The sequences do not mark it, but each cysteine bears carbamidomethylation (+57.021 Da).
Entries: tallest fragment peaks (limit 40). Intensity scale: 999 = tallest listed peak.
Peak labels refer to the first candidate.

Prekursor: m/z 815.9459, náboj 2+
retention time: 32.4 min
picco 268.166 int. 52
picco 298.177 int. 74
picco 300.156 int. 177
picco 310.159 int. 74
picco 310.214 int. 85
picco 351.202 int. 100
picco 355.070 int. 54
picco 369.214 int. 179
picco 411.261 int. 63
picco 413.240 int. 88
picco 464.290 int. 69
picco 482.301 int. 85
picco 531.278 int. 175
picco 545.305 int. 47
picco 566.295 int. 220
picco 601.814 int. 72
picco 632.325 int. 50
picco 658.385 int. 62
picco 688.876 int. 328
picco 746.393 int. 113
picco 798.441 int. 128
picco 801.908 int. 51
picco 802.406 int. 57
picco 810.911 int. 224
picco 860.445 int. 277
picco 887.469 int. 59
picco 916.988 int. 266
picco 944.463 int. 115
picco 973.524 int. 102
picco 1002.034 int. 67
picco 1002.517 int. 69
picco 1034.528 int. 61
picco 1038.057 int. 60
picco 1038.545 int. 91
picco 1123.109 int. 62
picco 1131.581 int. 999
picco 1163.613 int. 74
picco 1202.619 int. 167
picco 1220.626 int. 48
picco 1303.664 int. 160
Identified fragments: int. DLA (300.156); b3-H2O (310.214); b4-H2O (411.261); b5-H2O (482.301); y5 (545.305); y10++ (566.295); y11++ (601.814); y6 (658.385); y9 (1034.528); y10 (1131.581); y11 (1202.619); y12 (1303.664)
Peptide call: LTLTAPFNDLAAVER (0.99)
Modified residues: none; Molecular formula: C73H119N19O23; Intensity explained: 41%; From protein: Glutamate-1-semialdehyde 2,1-aminomutase (hemL, Q1DFA7); Neutral mass: 1629.877 Da; Order taken from the database: L1-L3, F7-D9, A11-R15

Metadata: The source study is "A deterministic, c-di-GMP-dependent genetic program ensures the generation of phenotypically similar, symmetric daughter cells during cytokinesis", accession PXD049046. The sample comes from Myxococcus xanthus. Sample conditions: material: cells; treatment: biotin 100 µM and cephalexin 35 µg/ml; time: 4 h; medium: 1% CTT liquid medium; extract: streptavidin enrichment of biotinylated proteins, on-bead tryptic digest. Proteolysis: trypsin. Mass spectrometer Orbitrap Exploris 480, fragmentation HCD.